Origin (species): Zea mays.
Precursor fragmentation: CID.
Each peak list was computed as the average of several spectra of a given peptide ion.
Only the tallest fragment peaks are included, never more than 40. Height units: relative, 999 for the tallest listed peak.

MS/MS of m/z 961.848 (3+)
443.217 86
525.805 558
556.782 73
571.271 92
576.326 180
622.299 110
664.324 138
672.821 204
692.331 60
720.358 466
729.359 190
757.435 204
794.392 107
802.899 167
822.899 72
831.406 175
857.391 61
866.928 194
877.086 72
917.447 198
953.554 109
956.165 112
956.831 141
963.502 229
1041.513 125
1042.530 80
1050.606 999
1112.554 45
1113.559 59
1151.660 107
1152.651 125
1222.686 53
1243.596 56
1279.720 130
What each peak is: y10 1050.606; y10++ 525.805; y7 757.435; y11++ 576.326; y13 1279.720; b10 1041.513; y11 iso1 1152.651; p-NH3+++ 956.165; y9 953.554; y11 1151.660; b5 571.271; b4 443.217; b10 iso1 1042.530; b8 857.391; b11 iso1 1113.559; b12 1243.596; y12 1222.686; b11 1112.554
Best hit: NSQLQGTQAIAMTLFGATPPVPTDILAK (0.90)
PTMs: none; Monoisotopic mass: 2882.5212 Da; Order not fixed by the main ion series: N1-L4, G6-Q8, A9-I10, T13-F15, P20-V21, P22-K28